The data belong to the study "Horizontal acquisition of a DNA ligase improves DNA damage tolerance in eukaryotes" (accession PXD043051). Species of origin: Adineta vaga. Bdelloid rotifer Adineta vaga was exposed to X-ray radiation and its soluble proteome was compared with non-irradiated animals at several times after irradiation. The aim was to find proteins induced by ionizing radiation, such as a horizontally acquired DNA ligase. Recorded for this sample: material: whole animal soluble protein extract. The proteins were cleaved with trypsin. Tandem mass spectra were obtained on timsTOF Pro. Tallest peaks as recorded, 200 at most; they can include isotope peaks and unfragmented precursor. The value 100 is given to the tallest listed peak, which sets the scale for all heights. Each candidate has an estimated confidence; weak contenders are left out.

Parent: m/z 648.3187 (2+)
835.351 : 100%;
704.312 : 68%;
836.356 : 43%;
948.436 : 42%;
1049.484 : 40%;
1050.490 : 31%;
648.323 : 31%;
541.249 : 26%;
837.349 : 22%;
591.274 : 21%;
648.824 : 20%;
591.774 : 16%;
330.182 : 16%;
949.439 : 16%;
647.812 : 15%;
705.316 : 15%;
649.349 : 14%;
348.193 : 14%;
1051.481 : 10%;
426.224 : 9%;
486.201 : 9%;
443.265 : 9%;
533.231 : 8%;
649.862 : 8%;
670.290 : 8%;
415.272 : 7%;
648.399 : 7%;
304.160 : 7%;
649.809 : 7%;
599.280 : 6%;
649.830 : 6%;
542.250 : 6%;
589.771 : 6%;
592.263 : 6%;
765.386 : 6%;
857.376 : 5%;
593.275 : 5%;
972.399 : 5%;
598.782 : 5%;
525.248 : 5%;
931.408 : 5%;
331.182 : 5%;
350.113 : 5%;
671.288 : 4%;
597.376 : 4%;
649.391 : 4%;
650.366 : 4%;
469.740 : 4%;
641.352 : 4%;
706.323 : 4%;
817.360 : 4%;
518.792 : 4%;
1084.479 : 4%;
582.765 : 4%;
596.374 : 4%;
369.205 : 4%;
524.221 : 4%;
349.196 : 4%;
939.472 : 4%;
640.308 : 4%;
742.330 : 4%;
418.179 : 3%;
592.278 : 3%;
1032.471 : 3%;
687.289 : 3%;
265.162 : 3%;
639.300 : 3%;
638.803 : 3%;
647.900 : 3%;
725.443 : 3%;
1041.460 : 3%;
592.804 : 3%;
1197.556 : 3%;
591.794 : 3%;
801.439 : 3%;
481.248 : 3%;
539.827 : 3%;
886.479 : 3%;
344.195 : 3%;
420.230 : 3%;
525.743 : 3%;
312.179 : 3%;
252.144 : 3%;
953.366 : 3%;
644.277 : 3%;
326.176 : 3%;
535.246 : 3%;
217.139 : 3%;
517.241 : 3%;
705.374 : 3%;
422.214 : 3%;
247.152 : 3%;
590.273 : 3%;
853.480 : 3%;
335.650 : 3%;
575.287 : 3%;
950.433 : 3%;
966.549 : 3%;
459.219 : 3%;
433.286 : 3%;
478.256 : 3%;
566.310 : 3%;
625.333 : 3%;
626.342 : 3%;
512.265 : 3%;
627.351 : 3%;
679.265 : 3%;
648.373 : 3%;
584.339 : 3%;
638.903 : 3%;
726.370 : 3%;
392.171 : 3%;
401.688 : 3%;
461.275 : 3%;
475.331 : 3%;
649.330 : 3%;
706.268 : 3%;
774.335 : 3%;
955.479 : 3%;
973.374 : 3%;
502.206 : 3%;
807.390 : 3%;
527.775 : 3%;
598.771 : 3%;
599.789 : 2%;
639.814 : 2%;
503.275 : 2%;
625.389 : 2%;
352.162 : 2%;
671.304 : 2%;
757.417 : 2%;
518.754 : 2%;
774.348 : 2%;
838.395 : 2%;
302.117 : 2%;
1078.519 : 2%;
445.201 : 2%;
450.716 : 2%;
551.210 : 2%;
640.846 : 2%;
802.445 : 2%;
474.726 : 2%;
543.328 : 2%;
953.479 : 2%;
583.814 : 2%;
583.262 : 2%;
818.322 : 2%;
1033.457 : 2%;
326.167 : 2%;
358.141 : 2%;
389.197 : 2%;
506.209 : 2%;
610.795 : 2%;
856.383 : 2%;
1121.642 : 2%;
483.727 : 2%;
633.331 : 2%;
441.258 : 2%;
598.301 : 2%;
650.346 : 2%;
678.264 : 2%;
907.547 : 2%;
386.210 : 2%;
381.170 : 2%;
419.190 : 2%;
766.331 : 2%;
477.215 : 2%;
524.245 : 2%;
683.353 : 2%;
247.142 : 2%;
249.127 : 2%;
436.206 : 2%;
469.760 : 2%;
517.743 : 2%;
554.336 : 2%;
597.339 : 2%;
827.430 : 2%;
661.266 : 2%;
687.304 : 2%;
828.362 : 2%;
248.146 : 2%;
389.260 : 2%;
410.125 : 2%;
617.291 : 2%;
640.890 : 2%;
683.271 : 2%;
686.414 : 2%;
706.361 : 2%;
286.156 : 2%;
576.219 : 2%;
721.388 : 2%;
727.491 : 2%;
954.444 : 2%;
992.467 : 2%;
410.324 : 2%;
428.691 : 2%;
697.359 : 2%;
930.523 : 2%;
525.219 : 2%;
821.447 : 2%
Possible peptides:
1. VFTIMYDNHR (prob. 99%)
Chemical formula: C58H86N16O16S | Calculated mass: 1294.6128 Da | Error: +7.7 ppm | Matched intensity: 44% | Bond coverage: 8 of 9 | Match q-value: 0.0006 | Protein match: Phosphoinositide phospholipase C (EDS130_LOCUS13911, A0A814ZE73) | Residues: 93-102 | Precursor neutral mass: 1294.623 Da | Order taken from the database: H9-R10
Marked peaks:
- 835.351: y(6)
- 704.312: y(5)
- 836.356: y(6) isotope
- 948.436: y(7)
- 1049.484: y(8)
- 1050.490: y(8) isotope
- 541.249: y(4)
- 330.182: b(3)-H2O
- 949.439: y(7) isotope
- 705.316: y(5) isotope
- 348.193: b(3)
- 426.224: y(3)
- 443.265: b(4)-H2O
- 599.280: y(9) 2+ isotope
- 542.250: y(4) isotope
- 589.771: y(9)-H2O 2+
- 598.782: y(9) 2+
- 525.248: y(8) 2+
- 931.408: y(7)-NH3
- 706.323: y(5) 2nd isotope
- 524.221: y(4)-NH3
- 349.196: b(3) isotope
- 418.179: y(6) 2+
- 1032.471: y(8)-NH3
- 687.289: y(5)-NH3
- 312.179: y(2)
- 590.273: y(9)-H2O 2+ isotope
- 461.275: b(4)
- 474.726: y(7) 2+
- 818.322: y(6)-NH3
- 247.142: b(2)